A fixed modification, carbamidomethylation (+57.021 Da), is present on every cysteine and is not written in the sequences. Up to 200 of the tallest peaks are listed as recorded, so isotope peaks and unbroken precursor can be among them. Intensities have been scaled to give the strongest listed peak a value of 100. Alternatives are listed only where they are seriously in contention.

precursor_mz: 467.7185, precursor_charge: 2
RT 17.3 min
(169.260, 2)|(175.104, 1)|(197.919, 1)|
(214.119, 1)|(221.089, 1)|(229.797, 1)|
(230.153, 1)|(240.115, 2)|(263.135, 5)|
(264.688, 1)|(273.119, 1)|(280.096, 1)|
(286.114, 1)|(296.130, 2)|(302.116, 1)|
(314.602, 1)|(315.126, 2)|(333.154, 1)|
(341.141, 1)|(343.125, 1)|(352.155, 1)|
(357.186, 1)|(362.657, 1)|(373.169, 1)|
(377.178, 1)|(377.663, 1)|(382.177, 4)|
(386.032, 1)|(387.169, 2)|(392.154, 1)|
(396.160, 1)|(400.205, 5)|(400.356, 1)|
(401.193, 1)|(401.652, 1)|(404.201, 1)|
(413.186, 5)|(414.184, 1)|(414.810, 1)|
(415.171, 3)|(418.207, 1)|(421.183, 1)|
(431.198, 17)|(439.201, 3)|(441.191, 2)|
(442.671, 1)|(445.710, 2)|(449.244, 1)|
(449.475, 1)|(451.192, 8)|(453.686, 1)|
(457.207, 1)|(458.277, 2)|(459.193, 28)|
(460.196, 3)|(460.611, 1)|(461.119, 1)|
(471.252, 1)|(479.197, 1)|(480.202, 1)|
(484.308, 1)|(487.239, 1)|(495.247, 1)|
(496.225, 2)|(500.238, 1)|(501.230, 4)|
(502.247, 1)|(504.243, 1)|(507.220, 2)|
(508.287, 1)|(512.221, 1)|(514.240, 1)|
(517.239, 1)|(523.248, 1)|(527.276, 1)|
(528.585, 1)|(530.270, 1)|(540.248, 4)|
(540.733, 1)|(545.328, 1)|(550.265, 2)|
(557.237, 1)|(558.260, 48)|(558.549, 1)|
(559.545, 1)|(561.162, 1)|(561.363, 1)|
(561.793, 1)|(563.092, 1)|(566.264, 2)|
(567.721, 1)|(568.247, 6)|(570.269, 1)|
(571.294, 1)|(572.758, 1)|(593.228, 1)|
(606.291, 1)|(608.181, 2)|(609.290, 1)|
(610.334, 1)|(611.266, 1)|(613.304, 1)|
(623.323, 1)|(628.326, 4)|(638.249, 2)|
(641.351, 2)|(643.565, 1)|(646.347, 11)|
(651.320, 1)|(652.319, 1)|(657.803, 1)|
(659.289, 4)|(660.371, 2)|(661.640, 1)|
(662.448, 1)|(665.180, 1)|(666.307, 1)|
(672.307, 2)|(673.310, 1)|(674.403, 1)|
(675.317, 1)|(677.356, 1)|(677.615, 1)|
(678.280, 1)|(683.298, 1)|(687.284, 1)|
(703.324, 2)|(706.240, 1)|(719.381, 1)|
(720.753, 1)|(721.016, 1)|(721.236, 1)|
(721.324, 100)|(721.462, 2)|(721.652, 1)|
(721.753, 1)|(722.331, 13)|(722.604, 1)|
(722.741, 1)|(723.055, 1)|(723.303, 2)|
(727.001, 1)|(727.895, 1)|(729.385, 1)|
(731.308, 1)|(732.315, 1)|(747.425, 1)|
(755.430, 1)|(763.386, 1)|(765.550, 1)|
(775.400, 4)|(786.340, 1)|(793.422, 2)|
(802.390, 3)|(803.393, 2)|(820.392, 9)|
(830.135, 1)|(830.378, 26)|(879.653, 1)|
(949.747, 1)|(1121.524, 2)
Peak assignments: b2 214.12 | internal YG 221.09 | y2 263.14 | y6-H2O²⁺ 352.16 | b3 377.18 | y3 400.21 | internal YGTH 459.19 | internal YGTH+i 460.20 | b5-H2O 517.24 | y5-H2O 540.25 | y5 558.26 | b6 672.31 | b6+i 673.31 | y6-H2O 703.32 | y6 721.32 | y7-H2O 802.39 | y7-H2O+i 803.39 | y7 820.39
Potential peptides: {"NVYGTHPF": "fairly confident"}
Elemental formula: C44H59N11O12
Calculated monoisotopic mass: 933.4345 Da
Mass error: -12.8 ppm
Intensity explained: 49%
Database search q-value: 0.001
Protein: alpha-glucosidase (PDIGIT_LOCUS1610, A0A9W4U4C5)
Location: 292-299
Taxon: Periconia digitata
Observed mass: 933.422 Da
Termini: one end was not made by the enzyme
Residues the ladder does not order: G4-T5, P7-F8

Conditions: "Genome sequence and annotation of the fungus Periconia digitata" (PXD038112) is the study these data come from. Origin (species): Periconia digitata. Experimental condition: strain: Y3 (CNCM I-4278); material: mycelium. The proteins were cleaved with trypsin. Mass spectrometer used: timsTOF Pro.